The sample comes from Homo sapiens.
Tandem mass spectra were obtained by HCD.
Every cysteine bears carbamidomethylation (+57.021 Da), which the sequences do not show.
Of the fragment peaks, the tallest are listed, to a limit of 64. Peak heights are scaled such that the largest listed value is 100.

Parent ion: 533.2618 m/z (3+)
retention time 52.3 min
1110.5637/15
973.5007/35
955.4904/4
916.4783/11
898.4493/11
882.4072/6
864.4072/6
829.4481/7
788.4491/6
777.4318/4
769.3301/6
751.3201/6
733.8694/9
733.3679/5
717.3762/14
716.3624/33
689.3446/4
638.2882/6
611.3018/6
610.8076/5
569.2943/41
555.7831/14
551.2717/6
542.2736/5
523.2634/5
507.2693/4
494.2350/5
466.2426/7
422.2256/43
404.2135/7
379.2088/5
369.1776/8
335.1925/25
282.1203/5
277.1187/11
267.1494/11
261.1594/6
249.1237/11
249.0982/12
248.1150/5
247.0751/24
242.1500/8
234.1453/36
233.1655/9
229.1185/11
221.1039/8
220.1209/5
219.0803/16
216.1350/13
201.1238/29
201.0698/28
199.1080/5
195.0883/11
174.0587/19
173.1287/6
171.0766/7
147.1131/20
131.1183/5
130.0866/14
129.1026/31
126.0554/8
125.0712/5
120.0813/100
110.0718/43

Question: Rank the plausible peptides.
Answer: MDLQHGSLFFSTSK - 0.99

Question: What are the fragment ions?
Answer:
| m/z | ion |
|---|---|
| 110.0718 | imm. H |
| 120.0813 | imm. F |
| 129.1026 | y1-H2O |
| 130.0866 | y1-NH3 |
| 147.1131 | y1 |
| 173.1287 | internal-SL-CO |
| 195.0883 | internal-HG |
| 201.1238 | internal-SL |
| 216.1350 | y2-H2O |
| 219.0803 | a2 |
| 229.1185 | internal-DL |
| 233.1655 | internal-LF-CO |
| 234.1453 | y2 |
| 242.1500 | internal-LQ |
| 247.0751 | b2 |
| 261.1594 | internal-LF |
| 282.1203 | internal-HGS |
| 335.1925 | y3 |
| 379.2088 | internal-LQH |
| 404.2135 | y4-H2O |
| 422.2256 | y4 |
| 494.2350 | internal-DLQH |
| 555.7831 | y10 2+ |
| 569.2943 | y5 |
| 610.8076 | y11-H2O 2+ |
| 611.3018 | y11-NH3 2+ |
| 716.3624 | y6 |
| 733.8694 | y13 2+ |
| 751.3201 | b7-H2O |
| 769.3301 | b7 |
| 829.4481 | y7 |
| 864.4072 | b8-H2O |
| 882.4072 | b8 |
| 916.4783 | y8 |
| 955.4904 | y9-H2O |
| 973.5007 | y9 |
| 1110.5637 | y10 |

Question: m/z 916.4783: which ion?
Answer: m/z 916.4783 = y8; the last 8 residues (SLFFSTSK), charge 1+.